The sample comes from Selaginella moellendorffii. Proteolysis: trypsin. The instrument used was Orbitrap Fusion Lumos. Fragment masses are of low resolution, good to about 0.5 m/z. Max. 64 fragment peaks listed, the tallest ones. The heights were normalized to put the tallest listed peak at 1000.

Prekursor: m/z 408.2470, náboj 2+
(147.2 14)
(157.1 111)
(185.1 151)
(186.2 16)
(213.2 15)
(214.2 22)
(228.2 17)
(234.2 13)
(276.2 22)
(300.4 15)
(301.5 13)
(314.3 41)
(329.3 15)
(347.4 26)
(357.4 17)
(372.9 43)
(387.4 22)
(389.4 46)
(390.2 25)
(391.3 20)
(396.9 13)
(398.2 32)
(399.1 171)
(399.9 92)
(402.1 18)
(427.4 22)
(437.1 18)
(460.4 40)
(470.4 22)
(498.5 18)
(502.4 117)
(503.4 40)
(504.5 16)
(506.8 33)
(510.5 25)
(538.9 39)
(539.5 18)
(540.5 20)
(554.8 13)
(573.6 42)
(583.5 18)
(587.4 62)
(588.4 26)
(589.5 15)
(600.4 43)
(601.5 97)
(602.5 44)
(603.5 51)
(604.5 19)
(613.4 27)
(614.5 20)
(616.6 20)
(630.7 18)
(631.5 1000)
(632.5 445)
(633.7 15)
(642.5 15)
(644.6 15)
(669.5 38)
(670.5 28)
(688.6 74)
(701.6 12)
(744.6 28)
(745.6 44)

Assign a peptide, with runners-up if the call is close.
1) ALEIIEK (confidence 98%)

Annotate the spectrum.
276.2 y2, 389.4 y3, 502.4 y4, 631.5 y5, 744.6 y6, 372.9 y6^2, 185.1 b2, 314.3 b3, 427.4 b4, 669.5 b6, 613.4 y5-H2O, 157.1 a2, 399.1 prec-H2O^2, 503.4 y4+i, 632.5 y5+i

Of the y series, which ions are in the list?
y2, y3, y4, y5 and y6.

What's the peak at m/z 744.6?
The peak at m/z 744.6 is assigned to y6, which represents the last 6 residues (LEIIEK), charge 1+.